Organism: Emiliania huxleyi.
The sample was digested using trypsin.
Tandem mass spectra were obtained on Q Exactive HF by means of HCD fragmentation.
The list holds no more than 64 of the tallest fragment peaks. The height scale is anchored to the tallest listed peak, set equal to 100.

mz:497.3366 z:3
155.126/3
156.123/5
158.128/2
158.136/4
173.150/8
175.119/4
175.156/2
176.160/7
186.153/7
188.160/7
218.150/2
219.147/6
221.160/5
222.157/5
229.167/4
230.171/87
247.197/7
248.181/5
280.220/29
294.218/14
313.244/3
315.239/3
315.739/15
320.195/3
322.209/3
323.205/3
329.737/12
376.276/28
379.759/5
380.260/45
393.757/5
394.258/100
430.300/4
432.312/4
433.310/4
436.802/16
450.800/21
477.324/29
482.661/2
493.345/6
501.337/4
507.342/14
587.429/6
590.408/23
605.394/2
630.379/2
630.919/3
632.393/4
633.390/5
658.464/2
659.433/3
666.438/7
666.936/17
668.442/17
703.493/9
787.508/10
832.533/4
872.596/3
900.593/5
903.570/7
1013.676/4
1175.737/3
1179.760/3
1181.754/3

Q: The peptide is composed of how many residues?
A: 7 residues.

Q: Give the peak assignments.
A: b3++ at 394.258, intact tag at 230.171, y2 at 477.324, y1 at 376.276, y3 at 590.408, b4++ at 450.800, b1++ at 294.218, b5++ at 507.342, b2++ at 329.737, b3 at 787.508, y4 at 703.493, y6 at 903.570, b1 at 587.429, b4 at 900.593, b5 at 1013.676, y5 at 832.533, a4 at 872.596, b2 at 658.464

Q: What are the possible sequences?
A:
1. (+229.16)-K(+229.16)AEILTK(+229.16) 99%